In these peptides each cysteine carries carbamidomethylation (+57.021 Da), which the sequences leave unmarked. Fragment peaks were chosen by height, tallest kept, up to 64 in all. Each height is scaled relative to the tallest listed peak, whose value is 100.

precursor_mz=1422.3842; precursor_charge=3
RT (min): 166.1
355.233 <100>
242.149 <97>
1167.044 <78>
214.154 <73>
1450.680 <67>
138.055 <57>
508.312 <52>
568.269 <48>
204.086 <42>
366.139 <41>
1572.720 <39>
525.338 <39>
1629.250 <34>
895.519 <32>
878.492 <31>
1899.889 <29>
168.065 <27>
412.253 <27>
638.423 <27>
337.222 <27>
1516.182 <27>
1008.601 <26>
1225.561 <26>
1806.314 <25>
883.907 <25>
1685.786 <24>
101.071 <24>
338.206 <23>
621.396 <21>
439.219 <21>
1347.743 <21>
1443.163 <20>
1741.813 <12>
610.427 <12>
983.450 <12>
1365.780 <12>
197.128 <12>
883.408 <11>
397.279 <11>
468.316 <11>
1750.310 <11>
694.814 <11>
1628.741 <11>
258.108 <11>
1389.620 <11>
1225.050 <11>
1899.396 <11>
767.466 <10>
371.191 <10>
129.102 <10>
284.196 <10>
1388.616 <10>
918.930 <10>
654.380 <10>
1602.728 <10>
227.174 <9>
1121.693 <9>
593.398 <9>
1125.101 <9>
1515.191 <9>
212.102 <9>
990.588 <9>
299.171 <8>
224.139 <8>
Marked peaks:
ion	m/z
y(3) +YEK	439.219
y(9)	1225.561
y(10) +Y	1388.616
y(10)++	694.814
y(13)++ +YTI	883.408
y(14)++ +A	918.930
y(15)++ +E	983.450
y(19)++	1167.044
y(24)++	1450.680
y(25)++ +E	1515.191
y(26)++ +N(+0.98)	1572.720
y(27)++ +L	1629.250
y(28)++ +L	1685.786
y(29)++ +E	1750.310
y(32)++ +GIQ	1899.396
b(2) +QI	242.149
b(3) +L	355.233
b(4) +L	468.316
b(5) +G	525.338
b(6) +I	638.423
b(8) +QE	895.519
b(9) +L	1008.601
b(10) +L	1121.693
y(1)-H2O	129.102
y(29)-NH3++	1741.813
b(2)-H2O	224.139
b(3)-H2O	337.222
b(3)-NH3	338.206
b(5)-NH3	508.312
b(6)-NH3	621.396
b(8)-NH3	878.492
b(9)-H2O	990.588
b(12)-H2O	1347.743
a(1)	101.071
a(2)	214.154
a(6)	610.427
int(PN)	212.102
int(IL)	227.174
int(QE)	258.108
int(LLG)	284.196
int(GIQ)	299.171
int(IQE)	371.191
int(ILLG)	397.279
int(LGIQ)	412.253
int(PNIQD)	568.269
y(10) isotope	1389.620
y(32)++ isotope	1899.889
Peptide call: QILLGIQELLN(+0.98)EPNIQDPAQAEAYTIYCQNRVEYEK (fairly confident)
Mods: deamidation on N11; Molecular formula: C188H294N48O63S; Precursor error: +7.3 ppm; Cleavages seen: 18 of 35; Source protein: SUMO-conjugating enzyme UBC9 (UBE2I, P63279); Organism: Homo sapiens; Measured neutral mass: 4264.131 Da

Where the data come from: The sample was obtained from Homo sapiens. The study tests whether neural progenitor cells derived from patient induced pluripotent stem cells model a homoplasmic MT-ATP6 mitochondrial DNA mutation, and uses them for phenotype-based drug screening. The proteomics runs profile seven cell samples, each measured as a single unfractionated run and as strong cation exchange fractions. Enzyme used for proteolysis: trypsin. Precursors were fragmented using HCD.